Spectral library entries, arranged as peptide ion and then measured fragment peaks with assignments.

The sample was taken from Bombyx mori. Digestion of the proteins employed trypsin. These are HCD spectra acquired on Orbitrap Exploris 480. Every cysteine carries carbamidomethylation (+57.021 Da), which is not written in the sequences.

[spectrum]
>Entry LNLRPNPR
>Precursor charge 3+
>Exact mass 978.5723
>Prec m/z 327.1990
433.75 : 1.00 <y7^2>
136.08 : 0.77
422.22 : 0.75
104.05 : 0.42
266.13 : 0.39
110.07 : 0.38
425.24 : 0.36 <y7-17^2>
376.73 : 0.33 <y6^2>
483.27 : 0.31 <y4>
394.22 : 0.27
286.14 : 0.21
323.15 : 0.21
191.08 : 0.20
553.26 : 0.18
197.61 : 0.18
285.16 : 0.17
129.10 : 0.16
147.11 : 0.13
120.08 : 0.13
303.17 : 0.12
175.12 : 0.12 <y1>
255.15 : 0.12 <y2-17>
200.14 : 0.11 <a2>
155.09 : 0.11
249.10 : 0.11
240.13 : 0.11
489.25 : 0.10
234.15 : 0.10
159.09 : 0.10
477.26 : 0.10
183.11 : 0.09
130.09 : 0.09
322.15 : 0.09
541.24 : 0.09
381.72 : 0.08
416.73 : 0.08
484.26 : 0.07
320.19 : 0.07 <y5^2>
305.13 : 0.07
595.33 : 0.07
272.17 : 0.07 <y2>
268.13 : 0.06
525.26 : 0.06
253.17 : 0.06
115.09 : 0.06
381.22 : 0.06
112.09 : 0.06 <imm R-17>
622.34 : 0.06 <y5-17>
228.11 : 0.05
130.07 : 0.05
183.15 : 0.04
132.08 : 0.04
242.14 : 0.04 <y4^2>
169.13 : 0.04
211.11 : 0.04 <b2-17>
257.16 : 0.04
228.14 : 0.04 <b2>
158.09 : 0.04 <y1-17>
390.21 : 0.04
384.24 : 0.04 <internal NLR>
367.21 : 0.04
113.07 : 0.04
187.09 : 0.04
248.11 : 0.04
P(correct): 99%

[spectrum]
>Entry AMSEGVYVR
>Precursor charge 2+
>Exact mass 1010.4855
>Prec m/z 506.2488
232.14 : 1.00
809.42 : 0.98 <y7>
127.09 : 0.98
175.09 : 0.61 <a2>
593.34 : 0.57 <y5>
175.12 : 0.40 <y1>
779.28 : 0.32
230.10 : 0.31
567.25 : 0.28
136.08 : 0.26 <imm Y>
159.09 : 0.20
722.39 : 0.20 <y6>
203.08 : 0.19 <b2>
217.08 : 0.17
120.08 : 0.16
113.07 : 0.16
158.09 : 0.16 <y1-17>
753.34 : 0.15
437.25 : 0.15 <y3>
147.11 : 0.14
129.10 : 0.14
110.07 : 0.13
771.36 : 0.13
246.18 : 0.13
261.16 : 0.12
245.08 : 0.12
347.17 : 0.12
189.09 : 0.11
159.06 : 0.11
205.08 : 0.10
872.41 : 0.10
664.25 : 0.09
314.10 : 0.09
330.14 : 0.09
130.07 : 0.08
258.09 : 0.08
201.12 : 0.08
199.18 : 0.08
203.10 : 0.07
501.19 : 0.07
187.07 : 0.07
215.11 : 0.07
112.09 : 0.07 <imm R-17>
238.12 : 0.07
116.07 : 0.07
215.07 : 0.07
115.09 : 0.07
274.10 : 0.06 <internal SEG>
130.09 : 0.06
171.08 : 0.06
536.32 : 0.06 <y4>
383.24 : 0.06
819.40 : 0.05
697.38 : 0.05
636.26 : 0.05
145.04 : 0.05
199.07 : 0.05
204.13 : 0.05
301.16 : 0.05
420.23 : 0.05 <y3-17>
668.30 : 0.05
235.12 : 0.05
155.08 : 0.05
262.15 : 0.04
P(correct): 99%

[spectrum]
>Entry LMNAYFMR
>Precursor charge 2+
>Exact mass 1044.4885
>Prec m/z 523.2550
169.13 : 1.00
801.37 : 0.70 <y6>
136.08 : 0.70 <imm Y>
129.10 : 0.60
120.08 : 0.58 <imm F>
217.14 : 0.58 <a2>
147.11 : 0.50
175.12 : 0.44 <y1>
130.09 : 0.41
932.42 : 0.23 <y7>
258.15 : 0.22
616.29 : 0.19 <y4>
110.07 : 0.19
687.33 : 0.18 <y5>
504.32 : 0.16
423.26 : 0.15
615.34 : 0.15
158.09 : 0.15 <y1-17>
682.33 : 0.14
276.16 : 0.13
201.12 : 0.13
453.23 : 0.13 <y3>
209.17 : 0.12
245.13 : 0.12 <b2>
781.40 : 0.12
171.11 : 0.12
130.05 : 0.11
193.10 : 0.11
211.11 : 0.11
784.35 : 0.11 <y6-17>
468.28 : 0.11
173.13 : 0.11
117.10 : 0.11
192.10 : 0.10
440.29 : 0.10
185.17 : 0.10
349.15 : 0.10
159.09 : 0.10
685.40 : 0.10
436.20 : 0.10 <y3-17>
260.11 : 0.09
535.26 : 0.09
336.23 : 0.09
199.18 : 0.09
197.13 : 0.09
247.11 : 0.09
673.43 : 0.09
246.13 : 0.09
124.11 : 0.08
219.15 : 0.08
240.14 : 0.08
143.12 : 0.08
183.11 : 0.08
141.10 : 0.08
159.08 : 0.08
289.13 : 0.08 <y2-17>
237.12 : 0.07
130.07 : 0.07
786.51 : 0.07
363.19 : 0.07
237.09 : 0.07
306.16 : 0.07 <y2>
199.11 : 0.07
227.10 : 0.07
P(correct): 90%

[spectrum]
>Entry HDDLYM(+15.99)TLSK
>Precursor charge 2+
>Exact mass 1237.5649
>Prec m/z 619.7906
129.10 : 1.00 <y1-18>
234.15 : 0.61 <y2>
232.08 : 0.59
587.79 : 0.51 <parent-64^2>
253.09 : 0.50 <b2>
447.26 : 0.48
147.11 : 0.44 <y1>
473.20 : 0.43
186.12 : 0.39
644.27 : 0.36 <b5>
345.16 : 0.31
388.26 : 0.29
1037.52 : 0.28 <y9-64>
275.17 : 0.28
340.16 : 0.28
481.21 : 0.25 <b4>
258.14 : 0.24
602.29 : 0.24
130.09 : 0.23 <y1-17>
601.30 : 0.22
368.12 : 0.22 <b3>
1101.52 : 0.20 <y9>
254.15 : 0.19
136.08 : 0.19 <imm Y>
922.49 : 0.18 <y8-64>
262.14 : 0.17
892.35 : 0.17 <b7>
448.27 : 0.17 <y4>
257.16 : 0.17
874.34 : 0.17 <b7-18>
791.30 : 0.16 <b6>
216.13 : 0.15 <y2-18>
396.16 : 0.14 <b6^2>
181.11 : 0.14
362.19 : 0.13
242.15 : 0.13
616.27 : 0.13 <a5>
810.34 : 0.12
548.29 : 0.12
301.15 : 0.12
986.49 : 0.12 <y8>
727.31 : 0.11 <b6-64>
347.23 : 0.11 <y3>
491.21 : 0.11
455.19 : 0.10
828.35 : 0.09 <b7-64>
603.29 : 0.09
283.14 : 0.09
758.38 : 0.08 <y6>
350.11 : 0.08 <b3-18>
694.38 : 0.08 <y6-64>
453.21 : 0.08 <a4>
540.28 : 0.08
215.05 : 0.08
358.17 : 0.07
923.47 : 0.07
175.12 : 0.07
578.79 : 0.07
204.08 : 0.06
610.79 : 0.06 <parent-18^2>
138.07 : 0.06
987.45 : 0.06
807.47 : 0.06 <y7-64>
390.24 : 0.06
P(correct): 99%